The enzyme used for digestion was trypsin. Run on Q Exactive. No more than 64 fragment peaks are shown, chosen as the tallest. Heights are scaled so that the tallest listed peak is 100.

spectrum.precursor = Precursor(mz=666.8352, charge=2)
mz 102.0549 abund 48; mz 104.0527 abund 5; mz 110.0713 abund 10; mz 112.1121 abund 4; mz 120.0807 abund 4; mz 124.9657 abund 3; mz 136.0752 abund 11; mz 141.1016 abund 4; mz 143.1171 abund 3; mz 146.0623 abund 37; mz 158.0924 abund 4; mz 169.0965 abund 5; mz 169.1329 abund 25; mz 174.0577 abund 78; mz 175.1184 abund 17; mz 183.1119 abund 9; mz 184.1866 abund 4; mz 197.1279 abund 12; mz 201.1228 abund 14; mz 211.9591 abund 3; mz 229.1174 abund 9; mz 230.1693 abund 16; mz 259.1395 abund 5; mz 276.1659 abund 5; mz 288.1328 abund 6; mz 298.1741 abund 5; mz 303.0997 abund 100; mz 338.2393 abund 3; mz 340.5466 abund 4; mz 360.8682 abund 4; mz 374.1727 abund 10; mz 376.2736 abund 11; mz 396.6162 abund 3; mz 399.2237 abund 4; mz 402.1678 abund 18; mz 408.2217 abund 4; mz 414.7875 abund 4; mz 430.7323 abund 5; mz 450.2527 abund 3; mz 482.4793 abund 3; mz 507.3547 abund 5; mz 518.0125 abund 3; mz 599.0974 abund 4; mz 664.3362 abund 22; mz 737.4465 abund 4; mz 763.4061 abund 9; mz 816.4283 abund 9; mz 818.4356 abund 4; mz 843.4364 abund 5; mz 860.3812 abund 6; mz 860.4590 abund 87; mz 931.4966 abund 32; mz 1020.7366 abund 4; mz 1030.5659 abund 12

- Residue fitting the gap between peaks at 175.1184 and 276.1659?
  The gap amounts to 101.0475; the matching residue is threonine (T) at residue mass 101.0477.

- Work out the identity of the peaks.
  y1 +R (175.1184), y2 +T (276.1659), y5 +TTW (664.3362), y6 +V (763.4061), y7 +P (860.4590), y7²⁺ (430.7323), y8 +A (931.4966), y9 +V (1030.5659), b1 +[+42.0106]-M (174.0577), b2 +E (303.0997), b3 +V (402.1678), y1-NH3 (158.0924), y2-NH3 (259.1395), y7-NH3 (843.4364), a1 (146.0623), a3 (374.1727), int AP-CO (141.1016), int AP (169.0965), int PV-CO (169.1329), int VT-H2O (183.1119), int PV (197.1279), int VT (201.1228), int EV (229.1174), int TW (288.1328), int PVT (298.1741), int PVTT (399.2237), immonium E (102.0549), immonium M (104.0527)

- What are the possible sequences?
  [+42.0106]-MEVAPVTTWTR (confidence 0.99)

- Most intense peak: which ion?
  Assignment for m/z 303.0997: b2, i.e. the first 2 residues (ME), charge 1+.

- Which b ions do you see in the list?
  b1, b2 and b3.

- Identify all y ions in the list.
  y1, y2, y5, y6, y7, y8 and y9.